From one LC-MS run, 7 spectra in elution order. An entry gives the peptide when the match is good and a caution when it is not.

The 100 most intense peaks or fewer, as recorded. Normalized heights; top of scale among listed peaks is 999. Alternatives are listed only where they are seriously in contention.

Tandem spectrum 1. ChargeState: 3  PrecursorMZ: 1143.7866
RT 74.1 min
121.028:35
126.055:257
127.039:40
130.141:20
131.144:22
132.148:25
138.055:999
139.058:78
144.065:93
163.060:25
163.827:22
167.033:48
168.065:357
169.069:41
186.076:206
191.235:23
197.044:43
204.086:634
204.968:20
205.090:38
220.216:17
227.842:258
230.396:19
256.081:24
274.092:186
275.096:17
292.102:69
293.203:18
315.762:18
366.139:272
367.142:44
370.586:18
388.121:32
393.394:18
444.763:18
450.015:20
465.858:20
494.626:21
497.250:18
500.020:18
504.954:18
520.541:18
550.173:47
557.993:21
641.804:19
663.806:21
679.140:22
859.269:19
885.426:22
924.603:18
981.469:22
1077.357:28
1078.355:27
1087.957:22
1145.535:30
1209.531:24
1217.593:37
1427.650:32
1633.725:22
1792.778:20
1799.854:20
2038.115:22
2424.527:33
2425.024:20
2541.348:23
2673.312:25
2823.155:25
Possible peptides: no reliable match

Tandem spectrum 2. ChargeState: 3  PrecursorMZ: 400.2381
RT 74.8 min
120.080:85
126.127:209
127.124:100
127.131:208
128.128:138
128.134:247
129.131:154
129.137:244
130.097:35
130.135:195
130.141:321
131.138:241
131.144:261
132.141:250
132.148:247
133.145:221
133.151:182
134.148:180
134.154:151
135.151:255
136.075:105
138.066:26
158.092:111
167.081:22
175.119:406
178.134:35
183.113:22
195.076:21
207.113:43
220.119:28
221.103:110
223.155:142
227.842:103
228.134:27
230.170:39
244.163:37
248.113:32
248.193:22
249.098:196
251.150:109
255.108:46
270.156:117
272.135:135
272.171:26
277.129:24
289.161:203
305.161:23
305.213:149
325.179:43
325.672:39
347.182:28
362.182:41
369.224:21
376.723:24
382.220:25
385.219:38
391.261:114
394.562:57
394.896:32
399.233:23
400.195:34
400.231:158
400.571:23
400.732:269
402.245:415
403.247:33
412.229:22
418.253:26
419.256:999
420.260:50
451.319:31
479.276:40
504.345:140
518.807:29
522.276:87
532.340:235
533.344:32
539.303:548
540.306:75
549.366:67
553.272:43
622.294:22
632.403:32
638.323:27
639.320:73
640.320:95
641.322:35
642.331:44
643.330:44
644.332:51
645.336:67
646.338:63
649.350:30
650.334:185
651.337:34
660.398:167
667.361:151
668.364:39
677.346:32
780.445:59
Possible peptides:
1. (tmtpro)-NIQHINR (0.98)
Modified residues: a TMTpro tag on the N-terminus
Ion assignments:
- tag reporter, 126.127
- tag reporter, 127.124
- tag reporter, 127.131
- tag reporter, 128.128
- tag reporter, 128.134
- tag reporter, 129.131
- tag reporter, 129.137
- tag reporter, 130.135
- tag reporter, 130.141
- tag reporter, 131.138
- tag reporter, 131.144
- tag reporter, 132.141
- tag reporter, 132.148
- tag reporter, 133.145
- tag reporter, 133.151
- tag reporter, 134.148
- tag reporter, 134.154
- tag reporter, 135.151
- y1-NH3, 158.092
- y1, 175.119
- int(HI-CO), 223.155
- int(IN), 228.134
- int(HI), 251.150
- y4++, 270.156
- y2-NH3, 272.135
- y2, 289.161
- intact tag, 305.213
- y5-NH3++, 325.672
- y3-NH3, 385.219
- a1, 391.261
- parent-NH3+++, 394.562
- parent-NH3+++ M+1, 394.896
- y3, 402.245
- y3 M+1, 403.247
- b1, 419.256
- b1 M+1, 420.260
- a2, 504.345
- y4-NH3, 522.276
- b2, 532.340
- b2 M+1, 533.344
- y4, 539.303
- y4 M+1, 540.306
- a3, 632.403
- y5-NH3, 650.334
- y5-NH3 M+1, 651.337
- b3, 660.398
- y5, 667.361
- y5 M+1, 668.364
- y6, 780.445

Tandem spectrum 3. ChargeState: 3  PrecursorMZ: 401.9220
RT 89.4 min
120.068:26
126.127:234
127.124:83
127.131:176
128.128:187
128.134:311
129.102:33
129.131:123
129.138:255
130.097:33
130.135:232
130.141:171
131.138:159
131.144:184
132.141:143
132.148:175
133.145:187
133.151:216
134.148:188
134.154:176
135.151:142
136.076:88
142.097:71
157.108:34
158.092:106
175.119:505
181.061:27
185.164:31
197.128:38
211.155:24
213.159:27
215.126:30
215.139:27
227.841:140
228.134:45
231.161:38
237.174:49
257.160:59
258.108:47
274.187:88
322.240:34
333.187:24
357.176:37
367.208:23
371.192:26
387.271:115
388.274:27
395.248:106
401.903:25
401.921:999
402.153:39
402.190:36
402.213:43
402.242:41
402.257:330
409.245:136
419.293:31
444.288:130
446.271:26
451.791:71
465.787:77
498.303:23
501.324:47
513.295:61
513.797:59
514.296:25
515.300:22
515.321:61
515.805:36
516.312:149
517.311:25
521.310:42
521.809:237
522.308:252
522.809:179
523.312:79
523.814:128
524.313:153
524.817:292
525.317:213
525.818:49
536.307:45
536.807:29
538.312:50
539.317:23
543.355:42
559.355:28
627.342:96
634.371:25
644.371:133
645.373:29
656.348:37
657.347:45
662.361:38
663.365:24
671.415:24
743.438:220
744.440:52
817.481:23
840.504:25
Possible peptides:
1. (tmtpro)-RVQEIVR (0.95)
Modified residues: a TMTpro tag on the N-terminus
Ion assignments:
- tag reporter, 126.127
- tag reporter, 127.124
- tag reporter, 127.131
- tag reporter, 128.128
- tag reporter, 128.134
- tag reporter, 129.131
- tag reporter, 129.138
- tag reporter, 130.135
- tag reporter, 130.141
- tag reporter, 131.138
- tag reporter, 131.144
- tag reporter, 132.141
- tag reporter, 132.148
- tag reporter, 133.145
- tag reporter, 133.151
- tag reporter, 134.148
- tag reporter, 134.154
- tag reporter, 135.151
- y1-H2O, 157.108
- y1-NH3, 158.092
- y1, 175.119
- b1++, 231.161
- y2-NH3, 257.160
- y2, 274.187
- int(VQE), 357.176
- int(QEI), 371.192
- y3, 387.271
- y3 M+1, 388.274
- parent+++, 401.921
- b4++, 409.245
- b5++, 465.787
- y4-H2O, 498.303
- b6++, 515.321
- y4, 516.312
- y4 M+1, 517.311
- b2-NH3, 543.355
- y5-NH3, 627.342
- y5, 644.371
- y5 M+1, 645.373
- b3-NH3, 671.415
- y6, 743.438
- y6 M+1, 744.440
- b4, 817.481

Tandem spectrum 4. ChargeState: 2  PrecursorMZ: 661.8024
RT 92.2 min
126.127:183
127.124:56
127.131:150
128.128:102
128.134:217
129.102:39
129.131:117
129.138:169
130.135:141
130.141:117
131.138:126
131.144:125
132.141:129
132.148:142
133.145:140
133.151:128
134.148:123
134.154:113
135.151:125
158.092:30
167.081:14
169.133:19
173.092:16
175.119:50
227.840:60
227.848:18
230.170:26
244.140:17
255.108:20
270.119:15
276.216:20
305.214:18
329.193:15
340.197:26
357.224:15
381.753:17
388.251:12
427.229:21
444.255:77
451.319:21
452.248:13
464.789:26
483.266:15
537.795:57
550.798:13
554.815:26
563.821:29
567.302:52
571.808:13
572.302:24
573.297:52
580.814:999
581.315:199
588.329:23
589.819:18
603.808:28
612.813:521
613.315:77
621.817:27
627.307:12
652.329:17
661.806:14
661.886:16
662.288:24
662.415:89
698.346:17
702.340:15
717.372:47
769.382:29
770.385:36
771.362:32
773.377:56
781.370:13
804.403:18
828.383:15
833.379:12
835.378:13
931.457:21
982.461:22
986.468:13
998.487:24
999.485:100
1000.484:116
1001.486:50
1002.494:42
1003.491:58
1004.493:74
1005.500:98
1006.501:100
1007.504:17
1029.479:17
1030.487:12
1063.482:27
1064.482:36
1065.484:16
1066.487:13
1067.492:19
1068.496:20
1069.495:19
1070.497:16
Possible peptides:
1. (tmtpro)-M(ox)AEESIS(ph)R (0.90)
2. (tmtpro)-M(ox)AEES(ph)ISR (0.05)
Localization is not certain.
Modified residues: a TMTpro tag on the N-terminus, oxidation on M1 and phosphorylation on S7
Ion assignments for the first candidate:
- tag reporter, 126.127
- tag reporter, 127.124
- tag reporter, 127.131
- tag reporter, 128.128
- tag reporter, 128.134
- tag reporter, 129.131
- tag reporter, 129.138
- tag reporter, 130.135
- tag reporter, 130.141
- tag reporter, 131.138
- tag reporter, 131.144
- tag reporter, 132.141
- tag reporter, 132.148
- tag reporter, 133.145
- tag reporter, 133.151
- tag reporter, 134.148
- tag reporter, 134.154
- tag reporter, 135.151
- y1-NH3, 158.092
- y1, 175.119
- y2-H3PO4, 244.140
- intact tag, 305.214
- y3-H3PO4, 357.224
- y4-H3PO4, 444.255
- b1, 452.248
- y5-H3PO4, 573.297
- b3-CH4SO, 588.329
- parent-H3PO4++, 612.813
- parent-H3PO4++ M+1, 613.315
- b3, 652.329
- parent++, 661.806
- y6-H3PO4, 702.340
- b4-CH4SO, 717.372
- y7-H3PO4, 773.377
- b4, 781.370
- b5-CH4SO, 804.403

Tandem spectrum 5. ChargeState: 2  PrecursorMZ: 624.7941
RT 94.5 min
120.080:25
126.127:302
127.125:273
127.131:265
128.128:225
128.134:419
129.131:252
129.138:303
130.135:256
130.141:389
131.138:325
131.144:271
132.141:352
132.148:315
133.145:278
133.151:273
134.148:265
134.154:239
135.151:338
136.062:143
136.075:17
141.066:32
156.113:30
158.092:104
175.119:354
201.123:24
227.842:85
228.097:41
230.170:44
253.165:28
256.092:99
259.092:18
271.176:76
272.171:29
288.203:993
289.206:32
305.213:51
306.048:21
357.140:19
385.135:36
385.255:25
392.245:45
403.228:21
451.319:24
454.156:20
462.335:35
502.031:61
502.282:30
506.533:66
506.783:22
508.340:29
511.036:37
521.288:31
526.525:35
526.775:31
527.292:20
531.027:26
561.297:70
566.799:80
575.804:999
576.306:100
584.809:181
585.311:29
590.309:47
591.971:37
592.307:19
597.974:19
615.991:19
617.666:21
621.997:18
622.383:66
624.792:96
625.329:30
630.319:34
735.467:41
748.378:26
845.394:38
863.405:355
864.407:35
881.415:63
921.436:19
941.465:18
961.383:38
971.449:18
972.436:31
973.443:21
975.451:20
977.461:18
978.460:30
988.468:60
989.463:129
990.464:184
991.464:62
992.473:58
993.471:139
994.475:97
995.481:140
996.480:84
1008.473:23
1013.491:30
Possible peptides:
1. (tmtpro)-SES(ph)GTDLR (0.70)
Ion assignments:
- tag reporter, 126.127
- tag reporter, 127.125
- tag reporter, 127.131
- tag reporter, 128.128
- tag reporter, 128.134
- tag reporter, 129.131
- tag reporter, 129.138
- tag reporter, 130.135
- tag reporter, 130.141
- tag reporter, 131.138
- tag reporter, 131.144
- tag reporter, 132.141
- tag reporter, 132.148
- tag reporter, 133.145
- tag reporter, 133.151
- tag reporter, 134.148
- tag reporter, 134.154
- tag reporter, 135.151
- y1-NH3, 158.092
- y1, 175.119
- y2-NH3, 271.176
- y2, 288.203
- y2 M+1, 289.206
- intact tag, 305.213
- b1, 392.245
- y3, 403.228
- b2, 521.288
- y5, 561.297
- parent-H3PO4++, 575.804
- parent-H3PO4++ M+1, 576.306
- b3-H3PO4, 590.309
- parent++, 624.792
- y6-H3PO4, 630.319
- b5-H3PO4, 748.378
- b6-H3PO4, 863.405
- b6-H3PO4 M+1, 864.407
- b6, 961.383

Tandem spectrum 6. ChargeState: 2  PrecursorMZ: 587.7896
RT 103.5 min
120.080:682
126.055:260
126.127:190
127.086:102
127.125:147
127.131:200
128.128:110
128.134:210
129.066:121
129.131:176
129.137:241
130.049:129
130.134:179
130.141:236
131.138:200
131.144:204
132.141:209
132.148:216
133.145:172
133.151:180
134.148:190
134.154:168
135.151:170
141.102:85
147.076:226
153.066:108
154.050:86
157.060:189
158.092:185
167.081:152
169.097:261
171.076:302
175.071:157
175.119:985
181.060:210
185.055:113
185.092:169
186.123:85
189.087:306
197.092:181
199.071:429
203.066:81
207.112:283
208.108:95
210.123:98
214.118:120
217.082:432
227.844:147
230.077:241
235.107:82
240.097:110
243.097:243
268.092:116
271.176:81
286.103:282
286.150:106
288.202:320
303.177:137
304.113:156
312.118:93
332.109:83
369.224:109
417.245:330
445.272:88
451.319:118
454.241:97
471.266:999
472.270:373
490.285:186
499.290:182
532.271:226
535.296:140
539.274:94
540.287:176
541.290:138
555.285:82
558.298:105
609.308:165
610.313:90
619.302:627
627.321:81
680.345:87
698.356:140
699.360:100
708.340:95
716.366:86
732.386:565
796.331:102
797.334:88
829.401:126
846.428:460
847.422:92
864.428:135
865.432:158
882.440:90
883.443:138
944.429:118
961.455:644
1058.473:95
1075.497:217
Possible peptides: none found

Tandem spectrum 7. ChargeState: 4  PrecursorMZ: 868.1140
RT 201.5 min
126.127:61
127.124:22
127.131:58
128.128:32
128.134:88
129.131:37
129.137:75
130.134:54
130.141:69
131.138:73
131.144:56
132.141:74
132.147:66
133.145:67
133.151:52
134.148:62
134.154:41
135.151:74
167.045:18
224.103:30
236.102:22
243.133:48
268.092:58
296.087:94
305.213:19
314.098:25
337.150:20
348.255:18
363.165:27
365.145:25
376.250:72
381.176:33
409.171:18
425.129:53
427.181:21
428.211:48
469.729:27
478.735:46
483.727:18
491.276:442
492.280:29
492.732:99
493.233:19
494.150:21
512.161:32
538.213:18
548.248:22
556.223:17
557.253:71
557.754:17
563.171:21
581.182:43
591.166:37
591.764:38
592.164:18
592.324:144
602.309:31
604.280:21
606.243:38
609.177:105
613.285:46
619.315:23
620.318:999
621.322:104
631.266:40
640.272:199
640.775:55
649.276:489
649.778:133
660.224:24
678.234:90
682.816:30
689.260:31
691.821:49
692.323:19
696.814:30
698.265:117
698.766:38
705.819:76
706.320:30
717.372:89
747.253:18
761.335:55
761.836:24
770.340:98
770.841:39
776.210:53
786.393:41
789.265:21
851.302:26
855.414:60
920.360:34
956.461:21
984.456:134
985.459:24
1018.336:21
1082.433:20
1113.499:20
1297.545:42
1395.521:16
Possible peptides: no peptide assigned

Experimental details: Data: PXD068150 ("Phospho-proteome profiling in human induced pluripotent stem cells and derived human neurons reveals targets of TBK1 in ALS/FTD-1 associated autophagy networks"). Organism: Homo sapiens. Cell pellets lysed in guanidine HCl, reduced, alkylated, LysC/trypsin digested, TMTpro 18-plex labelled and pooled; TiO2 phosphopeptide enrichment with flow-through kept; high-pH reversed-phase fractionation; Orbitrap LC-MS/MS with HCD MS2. Experimental condition: method: TMTpro 18-plex, Orbitrap HCD MS2. Digested with trypsin. Fragment ions were generated by HCD.